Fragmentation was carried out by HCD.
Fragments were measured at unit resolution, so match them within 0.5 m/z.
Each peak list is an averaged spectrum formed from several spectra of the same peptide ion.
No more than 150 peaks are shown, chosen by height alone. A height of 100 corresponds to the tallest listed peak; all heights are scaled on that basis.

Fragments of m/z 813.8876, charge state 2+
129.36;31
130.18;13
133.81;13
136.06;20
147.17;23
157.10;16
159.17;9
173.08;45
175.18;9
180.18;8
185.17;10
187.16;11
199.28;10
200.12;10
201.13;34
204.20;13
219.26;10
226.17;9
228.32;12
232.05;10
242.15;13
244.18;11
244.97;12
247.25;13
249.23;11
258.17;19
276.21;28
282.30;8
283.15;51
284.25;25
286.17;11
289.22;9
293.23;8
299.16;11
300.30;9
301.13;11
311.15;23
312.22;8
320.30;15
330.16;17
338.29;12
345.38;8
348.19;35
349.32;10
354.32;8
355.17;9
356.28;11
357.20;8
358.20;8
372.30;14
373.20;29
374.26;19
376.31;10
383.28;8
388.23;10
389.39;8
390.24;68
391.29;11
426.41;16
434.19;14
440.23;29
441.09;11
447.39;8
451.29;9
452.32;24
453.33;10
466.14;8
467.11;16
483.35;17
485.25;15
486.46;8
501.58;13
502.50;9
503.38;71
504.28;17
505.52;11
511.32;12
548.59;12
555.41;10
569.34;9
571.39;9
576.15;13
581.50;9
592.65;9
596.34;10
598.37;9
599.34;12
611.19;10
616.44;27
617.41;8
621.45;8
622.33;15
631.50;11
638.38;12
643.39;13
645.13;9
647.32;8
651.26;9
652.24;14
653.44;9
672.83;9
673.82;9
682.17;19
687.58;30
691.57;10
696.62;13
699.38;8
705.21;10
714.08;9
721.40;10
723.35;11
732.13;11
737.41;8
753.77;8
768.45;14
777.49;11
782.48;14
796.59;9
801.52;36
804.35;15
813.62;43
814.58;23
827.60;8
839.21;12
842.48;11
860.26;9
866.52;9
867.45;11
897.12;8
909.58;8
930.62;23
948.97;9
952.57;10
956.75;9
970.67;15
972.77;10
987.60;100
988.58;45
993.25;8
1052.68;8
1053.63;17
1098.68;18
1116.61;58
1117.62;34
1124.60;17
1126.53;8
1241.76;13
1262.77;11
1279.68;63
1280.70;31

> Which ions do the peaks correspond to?
147.17 = y1 +K | 276.21 = y2 +E | 390.24 = y3 +N | 503.38 = y4 +L | 616.44 = y5 +L | 687.58 = y6 +A | 801.52 = y7 +N | 930.62 = y8 +E | 987.60 = y9 +G | 1116.61 = y10 +E | 1279.68 = y11 +Y | 201.13 = b2 +SL | 348.19 = b3 +M(ox) | 511.32 = b4 +Y | 1124.60 = b10 | 258.17 = y2-H2O | 373.20 = y3-NH3 | 598.37 = y5-H2O | 330.16 = b3-H2O | 622.33 = b5-H2O | 173.08 = a2 | 320.30 = a3 | 136.06 = Imm-Y | 391.29 = y3 isotope | 504.28 = y4 isotope | 617.41 = y5 isotope | 988.58 = y9 isotope | 1117.62 = y10 isotope | 1280.70 = y11 isotope

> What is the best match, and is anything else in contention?
SLM(ox)YEGENALLNEK (secure)